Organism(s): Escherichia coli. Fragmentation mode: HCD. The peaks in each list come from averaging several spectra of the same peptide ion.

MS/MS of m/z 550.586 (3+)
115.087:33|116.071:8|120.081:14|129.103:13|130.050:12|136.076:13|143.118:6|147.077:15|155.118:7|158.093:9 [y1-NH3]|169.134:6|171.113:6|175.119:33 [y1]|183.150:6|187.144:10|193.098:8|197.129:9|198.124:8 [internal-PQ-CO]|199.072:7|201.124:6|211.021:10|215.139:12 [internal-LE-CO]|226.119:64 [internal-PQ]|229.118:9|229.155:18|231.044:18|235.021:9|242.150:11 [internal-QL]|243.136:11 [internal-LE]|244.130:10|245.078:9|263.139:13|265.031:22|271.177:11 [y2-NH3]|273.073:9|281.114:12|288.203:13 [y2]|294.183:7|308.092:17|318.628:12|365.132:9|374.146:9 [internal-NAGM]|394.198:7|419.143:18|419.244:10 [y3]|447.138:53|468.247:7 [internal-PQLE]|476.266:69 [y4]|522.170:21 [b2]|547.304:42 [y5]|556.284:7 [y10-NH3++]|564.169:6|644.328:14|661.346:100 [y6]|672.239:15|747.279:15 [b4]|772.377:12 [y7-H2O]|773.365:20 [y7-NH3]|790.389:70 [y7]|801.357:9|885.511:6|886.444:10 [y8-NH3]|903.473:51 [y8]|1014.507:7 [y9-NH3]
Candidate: C[+305.0682]LPQLENAGMLR
Confidence: 99%
Modifications: glutathionylation on C1
Monoisotopic mass: 1648.7371 Da
Share of listed intensity explained: 56%
Bond coverage: 9 of 11
Source protein: Ribosome-binding ATPase YchF (ychF, P0ABU2)
Position in protein: 168-179
Species: Escherichia coli
Order not shown by the fragments: C1-L2, P3-Q4